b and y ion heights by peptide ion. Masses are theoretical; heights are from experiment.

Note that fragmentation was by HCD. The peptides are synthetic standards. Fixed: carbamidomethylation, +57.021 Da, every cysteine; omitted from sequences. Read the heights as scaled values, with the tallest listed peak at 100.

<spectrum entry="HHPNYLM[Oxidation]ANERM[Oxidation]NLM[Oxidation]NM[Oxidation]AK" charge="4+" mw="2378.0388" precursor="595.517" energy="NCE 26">
<msms>
  <p mz="147.113" intensity="4" ion="y1"/>
  <p mz="218.150" intensity="1" ion="y2"/>
  <p mz="243.614" intensity="10" ion="b4++"/>
  <p mz="275.125" intensity="32" ion="b2"/>
  <p mz="325.146" intensity="52" ion="b5++"/>
  <p mz="370.177" intensity="2" ion="y6++"/>
  <p mz="381.688" intensity="33" ion="b6++"/>
  <p mz="455.205" intensity="46" ion="b7++"/>
  <p mz="479.228" intensity="4" ion="y4"/>
  <p mz="486.221" intensity="19" ion="b4"/>
  <p mz="490.724" intensity="6" ion="b8++"/>
  <p mz="490.888" intensity="2" ion="y12+++"/>
  <p mz="539.900" intensity="9" ion="y13+++"/>
  <p mz="547.745" intensity="4" ion="b9++"/>
  <p mz="577.595" intensity="8" ion="y14+++"/>
  <p mz="578.767" intensity="4" ion="y9++"/>
  <p mz="626.264" intensity="12" ion="y5"/>
  <p mz="631.949" intensity="3" ion="y15+++"/>
  <p mz="634.280" intensity="2" ion="b15+++"/>
  <p mz="643.289" intensity="11" ion="y10++"/>
  <p mz="649.284" intensity="82" ion="b5"/>
  <p mz="690.317" intensity="1" ion="b11++"/>
  <p mz="700.310" intensity="29" ion="y11++"/>
  <p mz="702.314" intensity="15" ion="y17+++"/>
  <p mz="735.829" intensity="73" ion="y12++"/>
  <p mz="762.368" intensity="29" ion="b6"/>
  <p mz="763.835" intensity="4" ion="b12++"/>
  <p mz="809.346" intensity="100" ion="y13++"/>
  <p mz="820.856" intensity="12" ion="b13++"/>
  <p mz="865.888" intensity="13" ion="y14++"/>
  <p mz="909.404" intensity="2" ion="b7"/>
  <p mz="947.420" intensity="3" ion="y15++"/>
</msms>
</spectrum>

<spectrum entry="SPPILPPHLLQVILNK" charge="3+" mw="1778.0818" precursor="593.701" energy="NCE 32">
<msms>
  <p mz="147.113" intensity="6" ion="y1"/>
  <p mz="185.092" intensity="28" ion="b2"/>
  <p mz="261.156" intensity="14" ion="y2"/>
  <p mz="282.145" intensity="6" ion="b3"/>
  <p mz="374.240" intensity="10" ion="y3"/>
  <p mz="395.229" intensity="3" ion="b4"/>
  <p mz="420.242" intensity="1" ion="b8++"/>
  <p mz="487.324" intensity="4" ion="y4"/>
  <p mz="508.313" intensity="3" ion="b5"/>
  <p mz="539.343" intensity="10" ion="y9++"/>
  <p mz="586.392" intensity="3" ion="y5"/>
  <p mz="587.869" intensity="7" ion="y10++"/>
  <p mz="636.395" intensity="100" ion="y11++"/>
  <p mz="692.937" intensity="14" ion="y12++"/>
  <p mz="714.451" intensity="5" ion="y6"/>
  <p mz="798.006" intensity="26" ion="y14++"/>
  <p mz="827.535" intensity="8" ion="y7"/>
  <p mz="846.532" intensity="1" ion="y15++"/>
  <p mz="940.619" intensity="6" ion="y8"/>
  <p mz="1077.678" intensity="5" ion="y9"/>
  <p mz="1174.731" intensity="10" ion="y10"/>
  <p mz="1271.783" intensity="22" ion="y11"/>
  <p mz="1384.867" intensity="2" ion="y12"/>
</msms>
</spectrum>

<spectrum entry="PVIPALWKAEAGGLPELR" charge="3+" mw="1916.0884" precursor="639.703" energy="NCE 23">
<msms>
  <p mz="175.119" intensity="2" ion="y1"/>
  <p mz="197.128" intensity="45" ion="b2"/>
  <p mz="257.653" intensity="1" ion="y4++"/>
  <p mz="288.203" intensity="4" ion="y2"/>
  <p mz="310.213" intensity="46" ion="b3"/>
  <p mz="406.735" intensity="1" ion="y8++"/>
  <p mz="407.265" intensity="1" ion="b4"/>
  <p mz="478.302" intensity="1" ion="b5"/>
  <p mz="488.803" intensity="2" ion="b9++"/>
  <p mz="514.298" intensity="7" ion="y4"/>
  <p mz="553.324" intensity="2" ion="b10++"/>
  <p mz="570.822" intensity="2" ion="y11++"/>
  <p mz="588.842" intensity="2" ion="b11++"/>
  <p mz="591.386" intensity="3" ion="b6"/>
  <p mz="663.862" intensity="3" ion="y12++"/>
  <p mz="684.404" intensity="2" ion="y6"/>
  <p mz="702.406" intensity="2" ion="b14++"/>
  <p mz="720.404" intensity="2" ion="y13++"/>
  <p mz="741.425" intensity="6" ion="y7"/>
  <p mz="755.922" intensity="3" ion="y14++"/>
  <p mz="777.466" intensity="3" ion="b7"/>
  <p mz="804.449" intensity="100" ion="y15++"/>
  <p mz="812.462" intensity="3" ion="y8"/>
  <p mz="815.454" intensity="2" ion="b16++"/>
  <p mz="860.991" intensity="21" ion="y16++"/>
  <p mz="910.525" intensity="3" ion="y17++"/>
  <p mz="941.505" intensity="2" ion="y9"/>
  <p mz="1012.542" intensity="2" ion="y10"/>
</msms>
</spectrum>

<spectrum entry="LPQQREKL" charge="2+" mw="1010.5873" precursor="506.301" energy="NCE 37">
<msms>
  <p mz="132.102" intensity="4" ion="y1"/>
  <p mz="211.144" intensity="6" ion="b2"/>
  <p mz="260.197" intensity="6" ion="y2"/>
  <p mz="339.203" intensity="1" ion="b3"/>
  <p mz="389.239" intensity="1" ion="y3"/>
  <p mz="401.233" intensity="6" ion="y6++"/>
  <p mz="440.754" intensity="8" ion="b7++"/>
  <p mz="449.759" intensity="100" ion="y7++"/>
  <p mz="545.341" intensity="10" ion="y4"/>
  <p mz="623.362" intensity="1" ion="b5"/>
  <p mz="673.399" intensity="43" ion="y5"/>
  <p mz="752.405" intensity="2" ion="b6"/>
  <p mz="801.458" intensity="78" ion="y6"/>
  <p mz="880.500" intensity="2" ion="b7"/>
  <p mz="898.510" intensity="50" ion="y7"/>
</msms>
</spectrum>

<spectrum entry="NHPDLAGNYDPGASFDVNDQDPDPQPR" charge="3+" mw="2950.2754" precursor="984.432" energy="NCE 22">
<msms>
  <p mz="175.119" intensity="4" ion="y1"/>
  <p mz="252.109" intensity="14" ion="b2"/>
  <p mz="272.172" intensity="82" ion="y2"/>
  <p mz="355.185" intensity="7" ion="y6++"/>
  <p mz="400.230" intensity="4" ion="y3"/>
  <p mz="410.191" intensity="2" ion="b8++"/>
  <p mz="412.698" intensity="1" ion="y7++"/>
  <p mz="464.189" intensity="3" ion="b4"/>
  <p mz="476.728" intensity="2" ion="y8++"/>
  <p mz="491.723" intensity="2" ion="b9++"/>
  <p mz="497.283" intensity="100" ion="y4"/>
  <p mz="534.241" intensity="2" ion="y9++"/>
  <p mz="549.236" intensity="8" ion="b10++"/>
  <p mz="577.273" intensity="9" ion="b5"/>
  <p mz="591.263" intensity="8" ion="y10++"/>
  <p mz="597.762" intensity="4" ion="b11++"/>
  <p mz="612.310" intensity="5" ion="y5"/>
  <p mz="626.273" intensity="11" ion="b12++"/>
  <p mz="640.797" intensity="5" ion="y11++"/>
  <p mz="648.310" intensity="18" ion="b6"/>
  <p mz="661.792" intensity="20" ion="b13++"/>
  <p mz="698.310" intensity="3" ion="y12++"/>
  <p mz="705.308" intensity="17" ion="b14++"/>
  <p mz="709.363" intensity="100" ion="y6"/>
  <p mz="771.845" intensity="7" ion="y13++"/>
  <p mz="778.842" intensity="3" ion="b15++"/>
  <p mz="815.361" intensity="7" ion="y14++"/>
  <p mz="819.374" intensity="13" ion="b8"/>
  <p mz="824.390" intensity="34" ion="y7"/>
  <p mz="836.355" intensity="22" ion="b16++"/>
  <p mz="850.879" intensity="2" ion="y15++"/>
  <p mz="879.390" intensity="1" ion="y16++"/>
  <p mz="885.890" intensity="13" ion="b17++"/>
  <p mz="927.916" intensity="46" ion="y17++"/>
  <p mz="942.911" intensity="4" ion="b18++"/>
  <p mz="952.448" intensity="15" ion="y8"/>
  <p mz="982.438" intensity="20" ion="b9"/>
  <p mz="1000.424" intensity="5" ion="b19++"/>
  <p mz="1064.454" intensity="5" ion="b20++"/>
  <p mz="1067.475" intensity="19" ion="y9"/>
  <p mz="1097.465" intensity="95" ion="b10"/>
  <p mz="1121.967" intensity="8" ion="b21++"/>
  <p mz="1181.518" intensity="37" ion="y10"/>
  <p mz="1194.517" intensity="2" ion="b11"/>
  <p mz="1228.007" intensity="3" ion="b23++"/>
  <p mz="1251.539" intensity="4" ion="b12"/>
  <p mz="1280.587" intensity="10" ion="y11"/>
  <p mz="1322.576" intensity="17" ion="b13"/>
  <p mz="1340.563" intensity="3" ion="b25++"/>
  <p mz="1350.594" intensity="1" ion="y25++"/>
  <p mz="1395.614" intensity="16" ion="y12"/>
  <p mz="1409.608" intensity="6" ion="b14"/>
  <p mz="1542.682" intensity="5" ion="y13"/>
  <p mz="1556.676" intensity="3" ion="b15"/>
  <p mz="1629.714" intensity="6" ion="y14"/>
  <p mz="1671.703" intensity="3" ion="b16"/>
  <p mz="1757.773" intensity="1" ion="y16"/>
  <p mz="1770.772" intensity="3" ion="b17"/>
  <p mz="1854.825" intensity="1" ion="y17"/>
</msms>
</spectrum>

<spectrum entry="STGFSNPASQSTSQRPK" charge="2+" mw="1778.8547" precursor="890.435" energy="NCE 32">
<msms>
  <p mz="147.113" intensity="2" ion="y1"/>
  <p mz="189.087" intensity="8" ion="b2"/>
  <p mz="244.166" intensity="11" ion="y2"/>
  <p mz="246.108" intensity="7" ion="b3"/>
  <p mz="393.177" intensity="8" ion="b4"/>
  <p mz="400.267" intensity="12" ion="y3"/>
  <p mz="480.209" intensity="6" ion="b5"/>
  <p mz="509.767" intensity="3" ion="y9++"/>
  <p mz="528.325" intensity="4" ion="y4"/>
  <p mz="545.286" intensity="2" ion="y10++"/>
  <p mz="593.812" intensity="29" ion="y11++"/>
  <p mz="615.357" intensity="11" ion="y5"/>
  <p mz="650.834" intensity="7" ion="y12++"/>
  <p mz="694.350" intensity="13" ion="y13++"/>
  <p mz="716.405" intensity="11" ion="y6"/>
  <p mz="762.342" intensity="4" ion="b8"/>
  <p mz="767.884" intensity="6" ion="y14++"/>
  <p mz="796.395" intensity="14" ion="y15++"/>
  <p mz="803.437" intensity="24" ion="y7"/>
  <p mz="846.919" intensity="6" ion="y16++"/>
  <p mz="849.374" intensity="2" ion="b9"/>
  <p mz="931.496" intensity="15" ion="y8"/>
  <p mz="1018.528" intensity="30" ion="y9"/>
  <p mz="1089.565" intensity="14" ion="y10"/>
  <p mz="1186.617" intensity="100" ion="y11"/>
  <p mz="1300.660" intensity="15" ion="y12"/>
  <p mz="1387.692" intensity="14" ion="y13"/>
  <p mz="1536.704" intensity="4" ion="b15"/>
</msms>
</spectrum>

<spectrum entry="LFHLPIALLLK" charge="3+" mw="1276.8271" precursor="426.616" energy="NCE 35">
<msms>
  <p mz="147.113" intensity="36" ion="y1"/>
  <p mz="243.686" intensity="3" ion="y4++"/>
  <p mz="256.155" intensity="3" ion="b4++"/>
  <p mz="260.197" intensity="51" ion="y2"/>
  <p mz="261.160" intensity="2" ion="b2"/>
  <p mz="304.681" intensity="15" ion="b5++"/>
  <p mz="373.281" intensity="38" ion="y3"/>
  <p mz="384.273" intensity="5" ion="y7++"/>
  <p mz="398.219" intensity="100" ion="b3"/>
  <p mz="486.365" intensity="25" ion="y4"/>
  <p mz="509.345" intensity="3" ion="y9++"/>
  <p mz="511.303" intensity="36" ion="b4"/>
  <p mz="557.402" intensity="44" ion="y5"/>
  <p mz="608.355" intensity="17" ion="b5"/>
  <p mz="670.486" intensity="5" ion="y6"/>
  <p mz="721.440" intensity="5" ion="b6"/>
  <p mz="767.539" intensity="11" ion="y7"/>
  <p mz="792.477" intensity="5" ion="b7"/>
  <p mz="880.623" intensity="4" ion="y8"/>
  <p mz="905.561" intensity="2" ion="b8"/>
</msms>
</spectrum>

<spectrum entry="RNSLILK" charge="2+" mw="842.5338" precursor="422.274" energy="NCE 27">
<msms>
  <p mz="147.113" intensity="45" ion="y1"/>
  <p mz="236.137" intensity="3" ion="b4++"/>
  <p mz="260.197" intensity="29" ion="y2"/>
  <p mz="271.151" intensity="1" ion="b2"/>
  <p mz="292.679" intensity="2" ion="b5++"/>
  <p mz="349.221" intensity="1" ion="b6++"/>
  <p mz="358.183" intensity="3" ion="b3"/>
  <p mz="373.281" intensity="2" ion="y3"/>
  <p mz="471.267" intensity="35" ion="b4"/>
  <p mz="486.365" intensity="1" ion="y4"/>
  <p mz="573.397" intensity="1" ion="y5"/>
  <p mz="584.352" intensity="100" ion="b5"/>
  <p mz="687.440" intensity="1" ion="y6"/>
  <p mz="697.436" intensity="58" ion="b6"/>
</msms>
</spectrum>

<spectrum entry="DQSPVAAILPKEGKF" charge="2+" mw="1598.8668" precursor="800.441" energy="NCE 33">
<msms>
  <p mz="166.086" intensity="2" ion="y1"/>
  <p mz="244.093" intensity="64" ion="b2"/>
  <p mz="294.181" intensity="4" ion="y2"/>
  <p mz="331.125" intensity="26" ion="b3"/>
  <p mz="351.203" intensity="9" ion="y3"/>
  <p mz="428.178" intensity="4" ion="b4"/>
  <p mz="480.245" intensity="9" ion="y4"/>
  <p mz="527.246" intensity="6" ion="b5"/>
  <p mz="537.321" intensity="1" ion="y10++"/>
  <p mz="586.856" intensity="1" ion="y11++"/>
  <p mz="598.283" intensity="6" ion="b6"/>
  <p mz="608.340" intensity="7" ion="y5"/>
  <p mz="635.382" intensity="15" ion="y12++"/>
  <p mz="669.320" intensity="9" ion="b7"/>
  <p mz="678.898" intensity="6" ion="y13++"/>
  <p mz="705.393" intensity="100" ion="y6"/>
  <p mz="782.404" intensity="5" ion="b8"/>
  <p mz="818.477" intensity="32" ion="y7"/>
  <p mz="895.488" intensity="1" ion="b9"/>
  <p mz="931.561" intensity="15" ion="y8"/>
  <p mz="1002.598" intensity="19" ion="y9"/>
  <p mz="1073.635" intensity="24" ion="y10"/>
  <p mz="1172.704" intensity="5" ion="y11"/>
  <p mz="1249.679" intensity="1" ion="b12"/>
  <p mz="1269.757" intensity="13" ion="y12"/>
  <p mz="1356.789" intensity="3" ion="y13"/>
</msms>
</spectrum>

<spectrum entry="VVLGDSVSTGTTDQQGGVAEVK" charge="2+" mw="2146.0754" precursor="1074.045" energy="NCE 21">
<msms>
  <p mz="147.113" intensity="12" ion="y1"/>
  <p mz="199.144" intensity="14" ion="b2"/>
  <p mz="246.181" intensity="30" ion="y2"/>
  <p mz="369.250" intensity="6" ion="b4"/>
  <p mz="375.224" intensity="28" ion="y3"/>
  <p mz="446.261" intensity="55" ion="y4"/>
  <p mz="484.277" intensity="17" ion="b5"/>
  <p mz="571.309" intensity="19" ion="b6"/>
  <p mz="602.351" intensity="9" ion="y6"/>
  <p mz="659.372" intensity="39" ion="y7"/>
  <p mz="670.377" intensity="52" ion="b7"/>
  <p mz="757.409" intensity="20" ion="b8"/>
  <p mz="787.431" intensity="16" ion="y8"/>
  <p mz="858.457" intensity="11" ion="b9"/>
  <p mz="889.924" intensity="8" ion="y18++"/>
  <p mz="915.478" intensity="19" ion="b10"/>
  <p mz="915.489" intensity="19" ion="y9"/>
  <p mz="918.435" intensity="25" ion="y19++"/>
  <p mz="974.977" intensity="95" ion="y20++"/>
  <p mz="1016.526" intensity="11" ion="b11"/>
  <p mz="1030.516" intensity="25" ion="y10"/>
  <p mz="1131.564" intensity="36" ion="y11"/>
  <p mz="1232.600" intensity="32" ion="b13"/>
  <p mz="1232.612" intensity="32" ion="y12"/>
  <p mz="1289.633" intensity="67" ion="y13"/>
  <p mz="1360.659" intensity="6" ion="b14"/>
  <p mz="1390.681" intensity="42" ion="y14"/>
  <p mz="1477.713" intensity="100" ion="y15"/>
  <p mz="1488.718" intensity="13" ion="b15"/>
  <p mz="1576.781" intensity="13" ion="y16"/>
  <p mz="1663.813" intensity="15" ion="y17"/>
  <p mz="1701.829" intensity="16" ion="b18"/>
</msms>
</spectrum>

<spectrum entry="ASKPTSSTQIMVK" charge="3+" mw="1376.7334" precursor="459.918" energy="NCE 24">
<msms>
  <p mz="147.113" intensity="39" ion="y1"/>
  <p mz="159.076" intensity="22" ion="b2"/>
  <p mz="243.140" intensity="5" ion="b5++"/>
  <p mz="245.657" intensity="6" ion="y4++"/>
  <p mz="246.181" intensity="35" ion="y2"/>
  <p mz="286.656" intensity="7" ion="b6++"/>
  <p mz="287.171" intensity="5" ion="b3"/>
  <p mz="309.686" intensity="6" ion="y5++"/>
  <p mz="330.172" intensity="3" ion="b7++"/>
  <p mz="360.210" intensity="15" ion="y6++"/>
  <p mz="377.222" intensity="50" ion="y3"/>
  <p mz="380.695" intensity="2" ion="b8++"/>
  <p mz="403.726" intensity="4" ion="y7++"/>
  <p mz="444.725" intensity="9" ion="b9++"/>
  <p mz="485.272" intensity="14" ion="b5"/>
  <p mz="490.306" intensity="100" ion="y4"/>
  <p mz="501.267" intensity="12" ion="b10++"/>
  <p mz="546.292" intensity="20" ion="y10++"/>
  <p mz="566.787" intensity="2" ion="b11++"/>
  <p mz="572.304" intensity="31" ion="b6"/>
  <p mz="610.339" intensity="26" ion="y11++"/>
  <p mz="618.364" intensity="85" ion="y5"/>
  <p mz="653.855" intensity="41" ion="y12++"/>
  <p mz="659.336" intensity="28" ion="b7"/>
  <p mz="719.412" intensity="52" ion="y6"/>
  <p mz="760.384" intensity="10" ion="b8"/>
  <p mz="806.444" intensity="24" ion="y7"/>
  <p mz="888.442" intensity="15" ion="b9"/>
  <p mz="893.476" intensity="9" ion="y8"/>
  <p mz="994.524" intensity="2" ion="y9"/>
  <p mz="1001.526" intensity="5" ion="b10"/>
  <p mz="1091.577" intensity="15" ion="y10"/>
  <p mz="1132.567" intensity="2" ion="b11"/>
</msms>
</spectrum>

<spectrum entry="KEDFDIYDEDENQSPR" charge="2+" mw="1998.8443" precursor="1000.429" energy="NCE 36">
<msms>
  <p mz="175.119" intensity="9" ion="y1"/>
  <p mz="258.145" intensity="14" ion="b2"/>
  <p mz="272.172" intensity="26" ion="y2"/>
  <p mz="359.204" intensity="18" ion="y3"/>
  <p mz="373.172" intensity="25" ion="b3"/>
  <p mz="487.262" intensity="8" ion="y4"/>
  <p mz="520.240" intensity="13" ion="b4"/>
  <p mz="601.305" intensity="25" ion="y5"/>
  <p mz="635.267" intensity="44" ion="b5"/>
  <p mz="730.348" intensity="68" ion="y6"/>
  <p mz="748.351" intensity="19" ion="b6"/>
  <p mz="845.375" intensity="25" ion="y7"/>
  <p mz="911.415" intensity="7" ion="b7"/>
  <p mz="974.417" intensity="69" ion="y8"/>
  <p mz="1026.442" intensity="8" ion="b8"/>
  <p mz="1089.444" intensity="59" ion="y9"/>
  <p mz="1252.508" intensity="100" ion="y10"/>
  <p mz="1365.592" intensity="44" ion="y11"/>
  <p mz="1480.619" intensity="19" ion="y12"/>
  <p mz="1627.687" intensity="10" ion="y13"/>
</msms>
</spectrum>